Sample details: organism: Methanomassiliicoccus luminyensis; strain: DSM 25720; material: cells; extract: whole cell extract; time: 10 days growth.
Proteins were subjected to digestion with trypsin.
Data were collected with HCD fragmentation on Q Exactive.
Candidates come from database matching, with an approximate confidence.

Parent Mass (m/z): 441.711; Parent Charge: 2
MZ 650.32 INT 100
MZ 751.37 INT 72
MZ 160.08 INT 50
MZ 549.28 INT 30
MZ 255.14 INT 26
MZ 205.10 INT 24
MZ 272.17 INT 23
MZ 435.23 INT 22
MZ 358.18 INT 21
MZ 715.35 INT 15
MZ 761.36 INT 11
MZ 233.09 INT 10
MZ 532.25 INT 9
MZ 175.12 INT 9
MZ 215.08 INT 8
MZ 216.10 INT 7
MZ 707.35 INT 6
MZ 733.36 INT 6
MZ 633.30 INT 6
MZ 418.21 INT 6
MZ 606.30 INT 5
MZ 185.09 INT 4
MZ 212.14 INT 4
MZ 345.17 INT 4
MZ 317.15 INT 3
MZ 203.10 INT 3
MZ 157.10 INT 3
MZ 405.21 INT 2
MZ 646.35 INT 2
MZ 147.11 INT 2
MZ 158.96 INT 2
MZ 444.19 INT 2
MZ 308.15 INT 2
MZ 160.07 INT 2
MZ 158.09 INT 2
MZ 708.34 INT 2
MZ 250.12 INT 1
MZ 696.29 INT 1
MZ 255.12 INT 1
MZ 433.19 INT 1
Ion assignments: 650.32 is y5, 751.37 is y6, 549.28 is y4, 255.14 is y2-NH3, 205.10 is a2, 272.17 is y2, 435.23 is y3, 233.09 is b2, 532.25 is y4-NH3, 175.12 is y1, 215.08 is b2-H2O, 216.10 is int TN, 733.36 is y6-H2O, 633.30 is y5-NH3, 418.21 is y3-NH3, 185.09 is int TT-H2O, 317.15 is int TTN, 203.10 is int TT, 158.09 is y1-NH3, 433.19 is parent-NH3^2
Peptide: MTTNYPR - 0.99
Modified residues: none | Elemental formula: C37H59N11O12S | Calculated monoisotopic mass: 881.4065 Da | Bonds covered: 6 of 6 | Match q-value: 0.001 | Precursor neutral mass: 881.407 Da